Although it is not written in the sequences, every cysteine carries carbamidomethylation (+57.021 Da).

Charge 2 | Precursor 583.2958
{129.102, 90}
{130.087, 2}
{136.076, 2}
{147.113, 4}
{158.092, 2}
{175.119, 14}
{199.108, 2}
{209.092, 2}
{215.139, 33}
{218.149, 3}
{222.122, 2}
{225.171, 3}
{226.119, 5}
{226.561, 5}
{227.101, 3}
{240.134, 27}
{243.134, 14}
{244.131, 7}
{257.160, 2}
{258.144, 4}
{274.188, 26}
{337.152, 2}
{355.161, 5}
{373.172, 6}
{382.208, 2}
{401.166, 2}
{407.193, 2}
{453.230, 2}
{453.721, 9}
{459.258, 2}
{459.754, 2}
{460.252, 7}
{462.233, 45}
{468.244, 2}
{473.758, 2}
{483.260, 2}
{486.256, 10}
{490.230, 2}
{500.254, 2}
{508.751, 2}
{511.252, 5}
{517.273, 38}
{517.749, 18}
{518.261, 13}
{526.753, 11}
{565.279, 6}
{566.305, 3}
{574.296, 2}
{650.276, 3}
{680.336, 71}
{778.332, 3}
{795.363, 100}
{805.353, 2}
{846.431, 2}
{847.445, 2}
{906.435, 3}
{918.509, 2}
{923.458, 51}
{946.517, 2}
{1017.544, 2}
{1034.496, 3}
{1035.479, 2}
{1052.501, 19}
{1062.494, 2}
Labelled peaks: y1+ +R (175.119); y2+ +V (274.188); y4+ +GE (460.252); y5+ +G (517.273); y6+ +Y (680.336); y7+ +D (795.363); y8+ +K (923.458); y8++ (462.233); y9+ +E (1052.501); y9++ (526.753); b2+ +IE (243.134); b4+ +KD (486.256); y1-NH3+ (158.092); y2-NH3+ (257.160); y7-NH3+ (778.332); y8-NH3+ (906.435); y8-H2O++ (453.230); y8-NH3++ (453.721); y9-H2O+ (1034.496); y9-NH3+ (1035.479); y9-H2O++ (517.749); b4-H2O+ (468.244); a2+ (215.139); precursor-H2O++ (574.296); int(EK-H2O) (240.134); int(KD) (244.131); int(EK) (258.144); int(EKD-H2O) (355.161); int(EKD) (373.172); int(KDY) (407.193); imm. Y (136.076)
Best hit: IEKDYGGEVR 0.99
Molecular formula: C50H80N14O18
Precursor mass error: -0.4 ppm
Share of listed intensity explained: 75%
Source protein: Maltose-binding periplasmic protein (Ferpe_0984, H9UC51)
Order not fixed by the main ion series: G7-E8

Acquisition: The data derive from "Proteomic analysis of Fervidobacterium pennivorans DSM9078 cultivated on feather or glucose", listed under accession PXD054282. Organism: Fervidobacterium pennivorans DSM 9078. Sample details: strain: DSM 9078; genome: CP003260. The peptides come from proteins digested with trypsin. Spectrometer: Orbitrap Exploris 480.